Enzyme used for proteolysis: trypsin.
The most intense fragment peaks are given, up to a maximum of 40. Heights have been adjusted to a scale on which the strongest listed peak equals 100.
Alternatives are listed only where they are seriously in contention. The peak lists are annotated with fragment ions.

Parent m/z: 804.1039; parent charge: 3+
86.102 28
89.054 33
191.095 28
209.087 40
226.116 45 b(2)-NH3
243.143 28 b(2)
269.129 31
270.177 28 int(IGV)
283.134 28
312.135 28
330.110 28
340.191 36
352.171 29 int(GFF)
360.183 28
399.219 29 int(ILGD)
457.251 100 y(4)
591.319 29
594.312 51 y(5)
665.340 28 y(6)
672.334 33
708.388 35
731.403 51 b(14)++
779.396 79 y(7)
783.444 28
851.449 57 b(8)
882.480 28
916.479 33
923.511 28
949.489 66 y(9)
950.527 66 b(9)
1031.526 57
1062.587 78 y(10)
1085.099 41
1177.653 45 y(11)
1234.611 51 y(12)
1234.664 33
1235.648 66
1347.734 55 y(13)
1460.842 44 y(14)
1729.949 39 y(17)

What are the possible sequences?
NKSGFFIGVILGDIGINAHPNAR 0.99

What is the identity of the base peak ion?
m/z 457.251 represents y(4), namely the last 4 residues (PNAR), charge 1+.

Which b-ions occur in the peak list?
b2, b8, b9 and b14.